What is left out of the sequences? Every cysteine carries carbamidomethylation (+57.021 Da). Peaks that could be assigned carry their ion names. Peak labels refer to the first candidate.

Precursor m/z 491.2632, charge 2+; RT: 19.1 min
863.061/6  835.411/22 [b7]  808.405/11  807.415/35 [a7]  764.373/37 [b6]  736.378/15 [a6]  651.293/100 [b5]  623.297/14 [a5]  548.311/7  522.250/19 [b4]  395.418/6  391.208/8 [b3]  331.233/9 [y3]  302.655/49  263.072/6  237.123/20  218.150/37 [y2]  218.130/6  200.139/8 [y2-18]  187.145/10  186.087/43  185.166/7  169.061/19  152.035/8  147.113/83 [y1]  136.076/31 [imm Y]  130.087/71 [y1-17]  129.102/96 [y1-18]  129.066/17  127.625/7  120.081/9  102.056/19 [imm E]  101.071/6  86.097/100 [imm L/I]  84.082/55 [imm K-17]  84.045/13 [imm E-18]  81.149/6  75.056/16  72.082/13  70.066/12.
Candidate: RYAMELAK (0.99)
PTMs: none
Elemental formula: C43H72N12O12S
Explained intensity: 73%
Bonds covered: 5 of 7
Taxon: Echinococcus multilocularis
Order not shown by the fragments: R1-A3

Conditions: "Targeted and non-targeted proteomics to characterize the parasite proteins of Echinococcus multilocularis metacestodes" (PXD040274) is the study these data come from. The sample is from Echinococcus multilocularis. Sample details: material: metacestode vesicle tissue; method: nanoLC C18, Q Exactive, data-dependent label-free. Proteolysis was carried out with trypsin. Fragmentation type: HCD.